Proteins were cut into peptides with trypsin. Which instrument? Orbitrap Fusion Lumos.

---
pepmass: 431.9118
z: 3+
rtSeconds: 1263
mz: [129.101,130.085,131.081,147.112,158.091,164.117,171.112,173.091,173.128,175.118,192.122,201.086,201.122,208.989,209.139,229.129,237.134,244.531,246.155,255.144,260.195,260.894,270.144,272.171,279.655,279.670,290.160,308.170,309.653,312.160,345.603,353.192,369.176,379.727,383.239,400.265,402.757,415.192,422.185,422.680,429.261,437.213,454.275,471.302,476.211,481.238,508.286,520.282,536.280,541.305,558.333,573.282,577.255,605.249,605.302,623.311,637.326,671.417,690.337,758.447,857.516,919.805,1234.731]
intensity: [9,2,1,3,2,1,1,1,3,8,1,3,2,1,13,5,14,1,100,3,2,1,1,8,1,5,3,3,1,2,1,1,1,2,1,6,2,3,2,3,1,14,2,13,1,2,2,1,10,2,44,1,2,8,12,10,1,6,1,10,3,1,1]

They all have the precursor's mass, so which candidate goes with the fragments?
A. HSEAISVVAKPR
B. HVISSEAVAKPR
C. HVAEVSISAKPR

Option C: HVAEVSISAKPR. A count of matched b and y ions gives 4 for A, 5 for B and 17 for C.

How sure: near certain
What each peak is: 158.091 is y1-17; 171.112 is internal VA; 173.091 is internal AE-28; 173.128 is internal SI-28; 175.118 is y1; 192.122 is y3-17(2+); 201.086 is internal AE; 201.122 is internal SI; 209.139 is a2; 237.134 is b2; 255.144 is y2-17; 272.171 is y2; 279.670 is y5(2+); 290.160 is b3-18; 308.170 is b3; 312.160 is b6(2+); 379.727 is y7(2+); 383.239 is y3-17; 400.265 is y3; 429.261 is y8(2+); 437.213 is b4; 454.275 is y4-17; 471.302 is y4; 508.286 is a5; 536.280 is b5; 541.305 is y5-17; 558.333 is y5; 605.302 is b6-18; 623.311 is b6; 671.417 is y6; 758.447 is y7; 857.516 is y8